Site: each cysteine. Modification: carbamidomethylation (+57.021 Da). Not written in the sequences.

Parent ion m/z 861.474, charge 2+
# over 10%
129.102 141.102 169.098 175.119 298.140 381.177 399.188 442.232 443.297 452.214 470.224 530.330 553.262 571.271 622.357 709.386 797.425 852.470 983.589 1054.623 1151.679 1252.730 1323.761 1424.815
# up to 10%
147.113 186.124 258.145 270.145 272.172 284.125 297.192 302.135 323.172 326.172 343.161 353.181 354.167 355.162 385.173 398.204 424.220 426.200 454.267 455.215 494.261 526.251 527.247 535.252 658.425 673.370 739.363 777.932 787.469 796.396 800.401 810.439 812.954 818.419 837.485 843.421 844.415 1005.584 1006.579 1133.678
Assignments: 1151.68 is y11; 298.14 is b3; 983.59 is y9; 553.26 is b6-18; 399.19 is b4; 470.22 is b5; 1252.73 is y12; 443.30 is y4; 169.10 is b2; 381.18 is b4-18; 571.27 is b6; 141.10 is a2; 129.10 is y1-18; 1323.76 is y13; 530.33 is y5; 442.23 is a5; 452.21 is b5-18; 1424.82 is y14; 1054.62 is y10; 622.36 is PAPVEK internal; 852.47 is precursor-18^2; 454.27 is PVEK internal; 658.43 is y6; 297.19 is PAK internal; 270.15 is a3; 147.11 is y1; 326.17 is PVE internal; 494.26 is PAPVE internal; 302.14 is AET internal; 284.13 is AET-18 internal; 787.47 is y7; 1133.68 is y11-18; 812.95 is y16^2; 258.15 is EK internal; 739.36 is b8
Peptide: PAETATPAPVEKSPAKK, 99%
Explained intensity: 77%; Bonds covered: 13 of 16; Source protein: Histone H1.5 (H1-5, P16401); Taxon: Homo sapiens; Residues whose order the peaks leave open: P9-V10, P14-K16

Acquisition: Origin (species): Homo sapiens. Conditions of this sample: clinical group: histologically normal; time: fetal; material: heart; extract: basic reversed-phase peptide fractionation; method: basic reversed-phase fractionation, LTQ Orbitrap Elite; fraction: 01. Fragmentation = HCD.